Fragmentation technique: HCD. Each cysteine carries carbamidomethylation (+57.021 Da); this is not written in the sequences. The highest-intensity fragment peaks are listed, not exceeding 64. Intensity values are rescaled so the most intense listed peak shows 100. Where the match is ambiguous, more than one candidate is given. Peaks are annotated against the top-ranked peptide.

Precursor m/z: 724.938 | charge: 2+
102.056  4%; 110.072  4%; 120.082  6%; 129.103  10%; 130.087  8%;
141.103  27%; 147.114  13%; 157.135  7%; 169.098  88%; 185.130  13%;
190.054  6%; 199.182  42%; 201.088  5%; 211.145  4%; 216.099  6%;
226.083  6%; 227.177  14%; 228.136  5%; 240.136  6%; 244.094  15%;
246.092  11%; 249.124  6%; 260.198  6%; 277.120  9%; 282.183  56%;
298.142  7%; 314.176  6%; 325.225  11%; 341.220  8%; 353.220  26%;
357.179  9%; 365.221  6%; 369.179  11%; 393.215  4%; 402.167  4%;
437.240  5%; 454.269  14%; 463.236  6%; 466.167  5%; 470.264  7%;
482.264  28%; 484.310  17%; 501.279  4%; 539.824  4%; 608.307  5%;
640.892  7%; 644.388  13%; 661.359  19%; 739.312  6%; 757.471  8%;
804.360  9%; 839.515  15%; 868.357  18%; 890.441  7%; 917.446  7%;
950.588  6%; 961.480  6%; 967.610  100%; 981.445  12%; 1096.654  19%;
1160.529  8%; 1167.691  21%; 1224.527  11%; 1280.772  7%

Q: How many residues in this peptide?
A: It contains 13 residues.

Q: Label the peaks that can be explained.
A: y1+ +K (147.114), y5+ (644.388), y6+ +I (757.471), y8+ +PL (967.610), y8++ (484.310), y9+ +E (1096.654), y10+ +A (1167.691), y11+ +L (1280.772), y11++ (640.892), b2+ +PA (169.098), b3+ +L (282.183), b4+ +A (353.220), b5+ +E (482.264), y1-H2O+ (129.103), y1-NH3+ (130.087), y8-NH3+ (950.588), y9-H2O++ (539.824), a2+ (141.103), a4+ (325.225), a5+ (454.269), internal AL-CO (157.135), internal AL (185.130), internal LI-CO (199.182), internal AE (201.088), internal PL (211.145), internal LI (227.177), internal AEP (298.142), Imm-E (102.056)

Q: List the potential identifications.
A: PALAEPLIQNVRK
Estimated confidence: confident
Looks chimeric with: MNMLAGPQPYGGSK/2 at m/z 725.85, with b2+ (246.092), y6+ (608.307), y9+ (890.441), y10+ (961.480), b11+ (1160.529)